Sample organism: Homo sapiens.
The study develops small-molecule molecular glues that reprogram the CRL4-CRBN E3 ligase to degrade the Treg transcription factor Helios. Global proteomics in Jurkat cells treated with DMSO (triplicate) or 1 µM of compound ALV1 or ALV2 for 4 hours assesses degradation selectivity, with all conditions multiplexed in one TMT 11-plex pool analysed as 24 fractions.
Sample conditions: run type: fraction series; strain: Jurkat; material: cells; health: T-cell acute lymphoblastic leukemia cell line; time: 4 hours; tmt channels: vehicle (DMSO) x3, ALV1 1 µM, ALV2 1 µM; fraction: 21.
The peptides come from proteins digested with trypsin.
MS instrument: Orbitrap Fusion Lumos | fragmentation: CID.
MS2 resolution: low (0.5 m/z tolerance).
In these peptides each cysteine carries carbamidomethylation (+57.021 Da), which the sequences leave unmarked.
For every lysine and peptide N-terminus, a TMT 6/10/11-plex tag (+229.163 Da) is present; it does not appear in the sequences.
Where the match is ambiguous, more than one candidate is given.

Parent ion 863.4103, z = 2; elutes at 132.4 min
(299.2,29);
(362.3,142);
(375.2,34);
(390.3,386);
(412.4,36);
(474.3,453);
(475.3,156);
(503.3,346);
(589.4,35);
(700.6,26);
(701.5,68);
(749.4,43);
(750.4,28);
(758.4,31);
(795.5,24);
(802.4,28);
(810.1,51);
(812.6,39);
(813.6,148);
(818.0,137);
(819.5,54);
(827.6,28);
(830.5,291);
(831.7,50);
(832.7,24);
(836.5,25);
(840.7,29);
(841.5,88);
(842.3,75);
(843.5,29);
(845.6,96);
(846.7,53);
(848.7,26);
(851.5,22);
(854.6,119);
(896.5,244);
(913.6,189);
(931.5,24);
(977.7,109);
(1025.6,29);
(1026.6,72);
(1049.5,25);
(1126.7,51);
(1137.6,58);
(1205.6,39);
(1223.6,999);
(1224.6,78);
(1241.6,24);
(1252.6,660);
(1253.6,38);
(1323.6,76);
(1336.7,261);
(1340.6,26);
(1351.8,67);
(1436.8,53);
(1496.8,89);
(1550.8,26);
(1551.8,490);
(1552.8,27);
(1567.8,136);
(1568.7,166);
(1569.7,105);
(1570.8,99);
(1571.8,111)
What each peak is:
* 362.3 = a1
* 375.2 = y6++
* 390.3 = b1
* 474.3 = y4
* 503.3 = b2
* 589.4 = y5
* 701.5 = b4
* 749.4 = y6
* 802.4 = a5
* 812.6 = b5-H2O
* 830.5 = b5
* 831.7 = b5 isotope
* 854.6 = parent-H2O++
* 896.5 = y7
* 977.7 = b6
* 1025.6 = y8
* 1126.7 = y9
* 1137.6 = b7
* 1205.6 = y10-H2O
* 1223.6 = y10
* 1252.6 = b8
* 1253.6 = b8 isotope
* 1323.6 = b9
* 1336.7 = y11
* 1436.8 = b10
* 1551.8 = b11
* 1552.8 = b11 isotope
Leading candidate: CLPTEFCDALDR 0.99
Modified residues: only the fixed ones; Molecular formula: C70[13C]4H117N18[15N]O24S2; Mass error: -0.3 ppm; Matched intensity: 68%; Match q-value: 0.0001